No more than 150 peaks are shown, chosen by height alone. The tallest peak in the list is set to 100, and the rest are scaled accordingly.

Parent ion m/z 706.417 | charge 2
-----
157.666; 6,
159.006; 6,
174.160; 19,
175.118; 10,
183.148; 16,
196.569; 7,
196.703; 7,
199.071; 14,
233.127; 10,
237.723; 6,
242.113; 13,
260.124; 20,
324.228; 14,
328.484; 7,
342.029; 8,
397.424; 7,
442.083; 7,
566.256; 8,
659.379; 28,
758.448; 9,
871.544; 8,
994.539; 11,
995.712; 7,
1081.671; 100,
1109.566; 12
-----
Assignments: 175.12 y1, 242.11 b3-H2O, 260.12 b3, 324.23 internal-PIL, 659.38 y7, 758.45 y8, 1081.67 y11
Sequence: TGTAPILVATAVAAR [fairly high]
Chemical formula: C62H110N18O19 | Explained intensity: 54% | Bond coverage: 5 of 14 | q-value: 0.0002 | From protein: ATP-dependent RNA helicase laf-1 (laf-1, D0PV95) | Location: 540-554 | Observed mass: 1410.819 Da | Order not fixed by the main ion series: T1-T3, P5-L7, A9-A14

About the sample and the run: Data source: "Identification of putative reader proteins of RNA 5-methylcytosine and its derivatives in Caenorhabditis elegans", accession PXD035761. Sample from Caenorhabditis elegans. Whole-worm lysate pulldown with biotinylated modified RNA baits; TCEP reduction, iodoacetamide alkylation, Lys-C/trypsin digestion, C18 desalting; nano RP-LC (50 cm EASY-Spray C18, 4 h gradient) on Q Exactive, DDA top-15 HCD; MaxQuant, iBAQ. The sample: material: whole worm lysate, RNA bait pulldown; time: gravid adult; medium: NGM plates with E. coli HB101. Enzymatic digestion was performed using trypsin. Acquired on Q Exactive. Multiply charged fragments may be listed at their singly charged m/z, since the data were charge-deconvoluted.